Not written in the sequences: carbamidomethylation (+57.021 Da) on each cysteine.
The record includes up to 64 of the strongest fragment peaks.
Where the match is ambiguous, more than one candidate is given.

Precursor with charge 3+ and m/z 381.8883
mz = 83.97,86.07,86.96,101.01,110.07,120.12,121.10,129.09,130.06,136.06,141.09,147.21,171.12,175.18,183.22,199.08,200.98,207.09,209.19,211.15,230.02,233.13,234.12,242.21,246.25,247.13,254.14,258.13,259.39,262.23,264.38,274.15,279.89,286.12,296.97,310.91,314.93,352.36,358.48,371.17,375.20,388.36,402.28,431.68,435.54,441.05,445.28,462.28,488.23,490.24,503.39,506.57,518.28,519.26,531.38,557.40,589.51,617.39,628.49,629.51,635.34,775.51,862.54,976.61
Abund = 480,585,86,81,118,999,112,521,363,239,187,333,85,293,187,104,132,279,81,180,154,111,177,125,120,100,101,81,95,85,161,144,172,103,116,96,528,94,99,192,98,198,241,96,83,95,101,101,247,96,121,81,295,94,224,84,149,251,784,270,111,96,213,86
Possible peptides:
1) APLSFPEKVR - 0.99
Elemental formula: C53H86N14O14
Monoisotopic mass: 1142.6448 Da
Mass error: -1.5 ppm
Share of listed intensity explained: 37%
Bonds covered: 7 of 9
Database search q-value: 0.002
Protein: Uncharacterized protein (TGME49_233890, S8GJS5)
Protein positions: 556-565
Measured neutral mass: 1142.643 Da
Residues the ladder does not order: A1-L3
Fragment assignments: 120.12 F immonium, 628.49 y5+, 86.07 L/I immonium, 314.93 y5++, 175.18 y1+, 629.51 y5+ iso1, 402.28 y3+, 531.38 y4+, 862.54 y7+, 388.36 y6++, 274.15 y2+, 775.51 y6+

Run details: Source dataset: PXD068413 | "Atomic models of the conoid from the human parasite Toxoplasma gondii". The sample is from Toxoplasma gondii. Proteins were proteolysed with trypsin. The spectra were recorded on Orbitrap Eclipse. Fragment m/z values are accurate only to about 0.5.